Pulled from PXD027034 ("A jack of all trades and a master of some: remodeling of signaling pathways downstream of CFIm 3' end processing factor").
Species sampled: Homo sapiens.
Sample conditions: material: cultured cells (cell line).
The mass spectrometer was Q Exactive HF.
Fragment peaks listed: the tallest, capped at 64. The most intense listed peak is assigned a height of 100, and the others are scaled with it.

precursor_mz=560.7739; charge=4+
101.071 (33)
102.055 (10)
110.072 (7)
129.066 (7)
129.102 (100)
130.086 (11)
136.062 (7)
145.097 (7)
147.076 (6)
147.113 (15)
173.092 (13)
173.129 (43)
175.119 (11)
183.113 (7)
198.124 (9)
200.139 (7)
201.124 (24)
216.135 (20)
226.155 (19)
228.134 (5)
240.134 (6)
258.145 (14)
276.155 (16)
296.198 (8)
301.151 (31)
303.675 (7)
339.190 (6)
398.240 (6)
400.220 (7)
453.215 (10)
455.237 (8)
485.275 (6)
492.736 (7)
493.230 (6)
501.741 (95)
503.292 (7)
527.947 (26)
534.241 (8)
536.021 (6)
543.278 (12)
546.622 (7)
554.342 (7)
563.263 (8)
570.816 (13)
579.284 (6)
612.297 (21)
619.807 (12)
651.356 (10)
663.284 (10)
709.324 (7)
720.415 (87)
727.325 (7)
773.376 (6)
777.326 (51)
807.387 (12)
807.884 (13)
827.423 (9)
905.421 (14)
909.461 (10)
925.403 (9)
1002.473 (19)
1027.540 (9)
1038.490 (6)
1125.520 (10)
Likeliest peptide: ISLSKS[+79.9663]PTKTDPKNEEEEK 70%; else ISLSKSPT[+79.9663]KTDPKNEEEEK 15%; else ISLSKSPTKT[+79.9663]DPKNEEEEK 10%
Protein match: DBIRD complex subunit ZNF326 (ZNF326, Q5BKZ1) | Location: 265-283 | Protein's organism: Homo sapiens | Precursor neutral mass: 2239.066 Da
Peak identities, taking the likeliest candidate:
E immonium 102.06
y1-H2O 129.10
y1-NH3 130.09
y1 147.11
a2 173.13
b2-H2O 183.11
int. SK-H2O 198.12
b2 201.12
int. SK 216.14
int. PK 226.16
y2-H2O 258.15
y2 276.16
b3-H2O 296.20
y7++ 453.22
y8-H2O++ 492.74
y8-NH3++ 493.23
y8++ 501.74
y4 534.24
int. PTKTD 543.28
b11-H3PO4++ 570.82
b11++ 619.81
y5 663.28
int. PKNEEE 727.33
y6 777.33
y14-H3PO4++ 807.39
y14-H3PO4++ iso1 807.88
y7 905.42
y8 1002.47
b18-H2O++ 1038.49